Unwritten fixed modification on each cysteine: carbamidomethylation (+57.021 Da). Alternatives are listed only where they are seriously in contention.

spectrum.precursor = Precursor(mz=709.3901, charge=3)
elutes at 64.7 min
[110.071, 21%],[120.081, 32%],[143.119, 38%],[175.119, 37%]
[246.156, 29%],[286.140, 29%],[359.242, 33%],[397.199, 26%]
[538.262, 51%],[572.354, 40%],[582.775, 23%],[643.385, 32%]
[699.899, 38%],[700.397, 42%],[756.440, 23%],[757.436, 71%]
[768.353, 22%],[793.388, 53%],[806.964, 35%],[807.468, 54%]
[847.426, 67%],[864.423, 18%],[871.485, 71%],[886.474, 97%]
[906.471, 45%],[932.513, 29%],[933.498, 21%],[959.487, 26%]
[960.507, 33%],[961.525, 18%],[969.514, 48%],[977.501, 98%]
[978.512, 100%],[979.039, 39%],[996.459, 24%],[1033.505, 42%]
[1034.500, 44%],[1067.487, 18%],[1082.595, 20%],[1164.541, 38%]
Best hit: GIDVETIAEVYPIRVQPAR
Match confidence: good
Matched intensity: 24% | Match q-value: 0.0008 | Protein: Phosphorylase b kinase regulatory subunit alpha, skeletal muscle isoform (Phka1, P18826) | Protein's organism: Mus musculus | Observed mass: 2125.148 Da | Residues the ladder does not order: G1-D3, A8-P17
Fragment annotation: a2 (143.119), y1 (175.119), y2 (246.156), b3 (286.140), y12(2+) (699.899), y12(2+) isotope (700.397), y13(2+) (756.440), y14(2+) (806.964), y14(2+) isotope (807.468), y15(2+) (871.485)
Further peaks fit a co-eluting peptide: CRLFVGNLPADITEDEFK, charge 3, m/z 708.68; its peaks: b7 (847.426), b8 (960.507), y8 (996.459), y9 (1067.487), y10 (1164.541)

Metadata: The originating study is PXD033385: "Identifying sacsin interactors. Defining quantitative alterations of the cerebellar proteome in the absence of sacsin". The study covers Homo sapiens and Mus musculus. Sample conditions: strain: C57BL/6; material: cerebellum; genotype: wild type; extract: whole tissue lysate (8 M urea); method: Orbitrap Exploris 480. Enzymatic digestion was performed using trypsin. Fragmentation method: HCD.